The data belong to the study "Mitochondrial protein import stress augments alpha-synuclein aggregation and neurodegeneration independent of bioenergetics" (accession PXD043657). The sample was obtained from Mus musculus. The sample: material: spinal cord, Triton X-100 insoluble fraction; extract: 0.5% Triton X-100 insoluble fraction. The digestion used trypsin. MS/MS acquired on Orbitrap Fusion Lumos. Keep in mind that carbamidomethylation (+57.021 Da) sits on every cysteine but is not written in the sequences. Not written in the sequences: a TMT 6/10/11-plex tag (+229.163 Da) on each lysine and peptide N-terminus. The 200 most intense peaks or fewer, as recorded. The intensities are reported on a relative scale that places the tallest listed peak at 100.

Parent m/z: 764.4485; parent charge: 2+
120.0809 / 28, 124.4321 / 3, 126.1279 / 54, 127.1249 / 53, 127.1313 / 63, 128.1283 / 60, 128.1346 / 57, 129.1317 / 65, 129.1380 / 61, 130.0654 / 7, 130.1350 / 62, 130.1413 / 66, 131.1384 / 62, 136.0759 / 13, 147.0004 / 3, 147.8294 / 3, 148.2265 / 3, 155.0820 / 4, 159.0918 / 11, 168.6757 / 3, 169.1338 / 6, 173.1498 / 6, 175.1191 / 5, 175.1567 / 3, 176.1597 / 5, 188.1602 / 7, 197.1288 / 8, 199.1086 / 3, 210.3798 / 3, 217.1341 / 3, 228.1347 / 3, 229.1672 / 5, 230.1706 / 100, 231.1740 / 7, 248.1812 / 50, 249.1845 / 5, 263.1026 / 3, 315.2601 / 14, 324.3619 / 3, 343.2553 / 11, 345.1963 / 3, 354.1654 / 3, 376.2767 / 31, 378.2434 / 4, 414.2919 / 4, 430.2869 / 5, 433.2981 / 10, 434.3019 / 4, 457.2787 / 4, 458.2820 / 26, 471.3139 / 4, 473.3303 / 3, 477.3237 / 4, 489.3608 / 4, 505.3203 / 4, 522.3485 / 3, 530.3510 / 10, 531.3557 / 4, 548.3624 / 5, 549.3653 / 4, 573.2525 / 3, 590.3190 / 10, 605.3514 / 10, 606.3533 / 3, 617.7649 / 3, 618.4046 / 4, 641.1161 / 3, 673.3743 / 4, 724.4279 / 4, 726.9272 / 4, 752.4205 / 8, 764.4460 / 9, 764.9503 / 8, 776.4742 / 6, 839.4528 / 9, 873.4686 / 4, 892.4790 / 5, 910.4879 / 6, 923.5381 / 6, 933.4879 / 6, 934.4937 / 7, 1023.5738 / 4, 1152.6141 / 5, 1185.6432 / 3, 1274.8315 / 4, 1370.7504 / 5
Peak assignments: 120.0809: imm. F; 126.1279: reporter ion; 127.1249: reporter ion; 127.1313: reporter ion; 128.1283: reporter ion; 128.1346: reporter ion; 129.1317: reporter ion; 129.1380: reporter ion; 130.1350: reporter ion; 130.1413: reporter ion; 131.1384: reporter ion; 230.1706: tag ion; 231.1740: tag ion M+1; 315.2601: a1; 343.2553: b1; 376.2767: y1; 430.2869: a2; 458.2820: b2; 505.3203: y2; 605.3514: b3; 606.3533: b3 M+1; 618.4046: y3; 724.4279: a4; 752.4205: b4; 764.4460: precursor++; 764.9503: precursor++ M+1; 776.4742: y5; 839.4528: b5; 892.4790: b6-H2O; 910.4879: b6; 923.5381: y6; 1023.5738: b7; 1152.6141: b8; 1185.6432: y8
Candidate sequences:
1. IDFFSALEK: 0.99
Mods: only the fixed ones; Elemental formula: C67[13C]8H116N12[15N]2O19; Calculated mass: 1526.8750 Da; Precursor mass error: +4.9 ppm; Cleavages seen: 8 of 8; Source protein: Protein phosphatase Slingshot homolog 2 (Ssh2, Q5SW75); Protein's organism: Mus musculus; Order not fixed by the main ion series: none